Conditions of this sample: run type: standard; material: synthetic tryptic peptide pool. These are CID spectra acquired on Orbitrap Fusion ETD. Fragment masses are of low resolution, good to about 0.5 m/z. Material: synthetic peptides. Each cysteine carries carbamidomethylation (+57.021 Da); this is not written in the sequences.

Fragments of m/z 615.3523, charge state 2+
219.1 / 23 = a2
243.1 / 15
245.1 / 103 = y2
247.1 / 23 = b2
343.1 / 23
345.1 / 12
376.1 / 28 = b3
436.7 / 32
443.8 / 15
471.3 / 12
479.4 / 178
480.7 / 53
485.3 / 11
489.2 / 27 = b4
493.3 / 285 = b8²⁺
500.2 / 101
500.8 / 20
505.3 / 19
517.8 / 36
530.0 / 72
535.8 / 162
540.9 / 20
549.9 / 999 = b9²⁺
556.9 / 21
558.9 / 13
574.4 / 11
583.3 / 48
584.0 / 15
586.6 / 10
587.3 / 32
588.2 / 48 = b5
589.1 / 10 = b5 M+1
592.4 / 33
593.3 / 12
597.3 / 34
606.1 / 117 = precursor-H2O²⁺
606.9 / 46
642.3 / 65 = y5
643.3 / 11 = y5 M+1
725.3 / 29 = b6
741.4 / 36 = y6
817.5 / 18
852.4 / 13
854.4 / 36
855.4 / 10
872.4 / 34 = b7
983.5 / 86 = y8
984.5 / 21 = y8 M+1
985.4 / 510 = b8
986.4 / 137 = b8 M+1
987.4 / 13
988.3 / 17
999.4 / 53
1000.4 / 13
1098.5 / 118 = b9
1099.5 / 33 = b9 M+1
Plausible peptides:
- M(ox)VELVHFLLL (99%)
Modifications: oxidation on M1
Chemical formula: C59H96N12O14S
Calculated monoisotopic mass: 1228.6890 Da
Precursor error: +0.9 ppm
Share of listed intensity explained: 69%
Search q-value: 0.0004
Measured neutral mass: 1228.690 Da
Peptide ends: one end was not made by the enzyme
Order not fixed by the main ion series: M1-V2